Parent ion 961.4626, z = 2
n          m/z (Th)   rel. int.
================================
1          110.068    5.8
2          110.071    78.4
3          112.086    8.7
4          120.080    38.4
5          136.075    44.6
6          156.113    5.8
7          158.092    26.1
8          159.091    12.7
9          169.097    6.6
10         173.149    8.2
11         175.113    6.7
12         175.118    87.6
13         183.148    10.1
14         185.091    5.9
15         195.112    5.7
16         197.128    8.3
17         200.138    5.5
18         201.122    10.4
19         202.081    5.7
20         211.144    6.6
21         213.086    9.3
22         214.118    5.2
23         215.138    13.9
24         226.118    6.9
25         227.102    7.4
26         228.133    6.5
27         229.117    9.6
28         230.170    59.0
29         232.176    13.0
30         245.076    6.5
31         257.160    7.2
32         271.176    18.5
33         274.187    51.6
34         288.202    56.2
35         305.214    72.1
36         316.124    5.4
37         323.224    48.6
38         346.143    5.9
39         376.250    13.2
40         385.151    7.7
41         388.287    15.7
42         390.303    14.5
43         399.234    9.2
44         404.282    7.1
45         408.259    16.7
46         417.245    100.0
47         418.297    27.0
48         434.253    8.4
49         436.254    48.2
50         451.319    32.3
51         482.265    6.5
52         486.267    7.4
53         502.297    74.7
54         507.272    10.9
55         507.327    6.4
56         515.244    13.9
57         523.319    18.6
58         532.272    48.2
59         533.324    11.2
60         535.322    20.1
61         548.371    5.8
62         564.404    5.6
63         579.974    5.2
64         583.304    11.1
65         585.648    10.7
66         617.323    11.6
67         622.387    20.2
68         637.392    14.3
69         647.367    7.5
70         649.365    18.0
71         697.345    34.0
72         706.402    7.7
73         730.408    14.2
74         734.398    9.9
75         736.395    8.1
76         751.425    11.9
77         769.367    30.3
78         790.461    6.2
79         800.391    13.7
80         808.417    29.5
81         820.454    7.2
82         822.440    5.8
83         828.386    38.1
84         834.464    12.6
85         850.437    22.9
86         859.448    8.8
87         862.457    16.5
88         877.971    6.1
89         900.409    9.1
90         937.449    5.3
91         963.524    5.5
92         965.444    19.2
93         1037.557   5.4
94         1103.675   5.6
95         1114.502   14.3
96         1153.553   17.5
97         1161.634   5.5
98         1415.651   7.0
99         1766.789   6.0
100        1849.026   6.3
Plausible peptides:
#1 (tmtpro)-SDFDMVDYLN(deam)ELR | 0.99
Monoisotopic mass: 1920.9100 Da; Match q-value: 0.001; Protein's organism: Mus musculus; Residues the ladder does not order: S1-D2, F3-D4, V6-D7, Y8-L9
Assignments: imm(R-NH3) at 112.086, imm(F) at 120.080, imm(Y) at 136.075, y1-NH3 at 158.092, y1 at 175.118, y2-NH3 at 271.176, y2 at 288.202, tag ion at 305.214, internal DMV at 346.143, y3-H2O at 399.234, y3 at 417.245, b2 at 507.272, y4-NH3 at 515.244, y4 at 532.272, b4 at 769.367, y6 at 808.417, b5 at 900.409, b7 at 1114.502, y9 at 1153.553, y11 at 1415.651

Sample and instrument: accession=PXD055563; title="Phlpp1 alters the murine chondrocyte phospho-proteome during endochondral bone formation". The analysed material came from Mus musculus. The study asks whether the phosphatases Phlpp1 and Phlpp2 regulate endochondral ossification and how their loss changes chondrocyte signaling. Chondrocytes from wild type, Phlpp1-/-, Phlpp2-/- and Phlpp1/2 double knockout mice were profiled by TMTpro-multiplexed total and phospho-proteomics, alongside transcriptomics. Experimental condition: material: chondrocytes; extract: total protein (unenriched); fraction: 01. Digested with trypsin. Spectra from Orbitrap Fusion Lumos.